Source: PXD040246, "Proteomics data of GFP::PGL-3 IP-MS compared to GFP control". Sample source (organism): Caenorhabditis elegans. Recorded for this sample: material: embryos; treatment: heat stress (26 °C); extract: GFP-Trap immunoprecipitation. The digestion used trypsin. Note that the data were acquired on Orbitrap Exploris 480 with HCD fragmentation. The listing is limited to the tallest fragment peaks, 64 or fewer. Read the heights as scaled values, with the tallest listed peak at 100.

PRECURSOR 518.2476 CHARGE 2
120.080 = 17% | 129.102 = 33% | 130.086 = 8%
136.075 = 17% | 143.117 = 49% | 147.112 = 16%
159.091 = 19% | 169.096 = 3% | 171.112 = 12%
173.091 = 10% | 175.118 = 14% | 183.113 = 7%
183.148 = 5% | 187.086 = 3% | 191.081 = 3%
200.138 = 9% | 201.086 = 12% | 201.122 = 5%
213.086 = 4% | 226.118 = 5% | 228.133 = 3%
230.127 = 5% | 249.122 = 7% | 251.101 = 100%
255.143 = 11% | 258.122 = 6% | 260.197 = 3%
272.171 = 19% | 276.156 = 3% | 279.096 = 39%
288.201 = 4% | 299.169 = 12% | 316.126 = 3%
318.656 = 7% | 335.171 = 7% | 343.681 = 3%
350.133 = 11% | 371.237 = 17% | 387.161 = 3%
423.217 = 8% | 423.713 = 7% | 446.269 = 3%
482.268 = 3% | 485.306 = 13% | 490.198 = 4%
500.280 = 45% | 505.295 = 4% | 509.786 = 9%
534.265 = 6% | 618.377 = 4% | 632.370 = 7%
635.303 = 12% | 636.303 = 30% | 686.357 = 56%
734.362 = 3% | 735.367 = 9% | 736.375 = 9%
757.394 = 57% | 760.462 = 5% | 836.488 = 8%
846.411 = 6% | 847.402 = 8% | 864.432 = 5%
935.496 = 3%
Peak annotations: 136.08 = immonium Y; 159.09 = immonium W; 175.12 = y1; 230.13 = internal-AW-CO; 251.10 = a2; 255.14 = y2-NH3; 258.12 = internal-AW; 272.17 = y2; 279.10 = b2; 316.13 = internal-WE; 335.17 = y5-NH3++; 343.68 = y5++; 350.13 = b3; 371.24 = y3; 387.16 = internal-AWE; 482.27 = y4-H2O; 500.28 = y4; 686.36 = y5; 757.39 = y6
Assignment: DYAWEVPR, probability 99%
Matched intensity: 52%
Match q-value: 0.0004
Protein match: Fatty acid synthase (fasn-1, P91871)
Protein positions: 1721-1728
Neutral mass: 1034.481 Da